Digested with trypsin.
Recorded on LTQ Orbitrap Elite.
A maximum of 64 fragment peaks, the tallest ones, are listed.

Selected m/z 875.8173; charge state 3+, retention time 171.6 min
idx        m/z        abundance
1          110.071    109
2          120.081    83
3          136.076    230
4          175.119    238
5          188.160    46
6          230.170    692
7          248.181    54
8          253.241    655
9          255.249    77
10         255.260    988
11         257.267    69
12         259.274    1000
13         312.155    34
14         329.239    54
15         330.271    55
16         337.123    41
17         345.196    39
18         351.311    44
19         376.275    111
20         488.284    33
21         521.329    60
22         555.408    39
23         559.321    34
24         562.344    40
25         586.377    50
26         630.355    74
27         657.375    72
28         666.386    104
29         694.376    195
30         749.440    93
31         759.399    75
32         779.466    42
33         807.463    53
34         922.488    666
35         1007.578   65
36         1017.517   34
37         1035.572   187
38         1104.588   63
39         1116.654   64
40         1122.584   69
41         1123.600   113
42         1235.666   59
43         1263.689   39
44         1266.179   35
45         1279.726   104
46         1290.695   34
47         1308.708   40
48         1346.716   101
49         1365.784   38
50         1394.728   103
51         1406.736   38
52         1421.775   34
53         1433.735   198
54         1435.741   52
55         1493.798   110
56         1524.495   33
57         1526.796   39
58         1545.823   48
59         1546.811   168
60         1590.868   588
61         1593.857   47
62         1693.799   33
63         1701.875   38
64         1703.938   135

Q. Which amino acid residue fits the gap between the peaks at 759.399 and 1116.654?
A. The step is 357.255; lysine (K) with a TMT 6/10/11-plex tag has residue mass 357.258 and matches it.

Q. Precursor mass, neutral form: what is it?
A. Subtract 1.00728 from the m/z and multiply the result by 3: 2624.430 Da.

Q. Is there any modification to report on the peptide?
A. Yes, the peptide bears acetylation on the N-terminus, a TMT 6/10/11-plex tag on K3 and a TMT 6/10/11-plex tag on K11.

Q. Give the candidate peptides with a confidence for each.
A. [+42.0106]-MYK[+229.1629]LDLPVDYK[+229.1629]EAAAIER (prob. 99%)

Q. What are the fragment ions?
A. 136.076 immonium Y | 175.119 y1 | 230.170 cleaved tag | 312.155 int PVD | 337.123 b2 | 488.284 y4 | 559.321 y5 | 586.377 int K[+229.1629]LD | 630.355 y6 | 666.386 a3 | 694.376 b3 | 749.440 int YK[+229.1629]LD | 759.399 y7 | 779.466 a4 | 807.463 b4 | 922.488 b5 | 1007.578 a6 | 1035.572 b6 | 1116.654 y8 | 1279.726 y9 | 1346.716 b9 | 1394.728 y10 | 1493.798 y11 | 1590.868 y12 | 1703.938 y13

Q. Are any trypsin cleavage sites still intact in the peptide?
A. 2 skipped, after K3 and K11.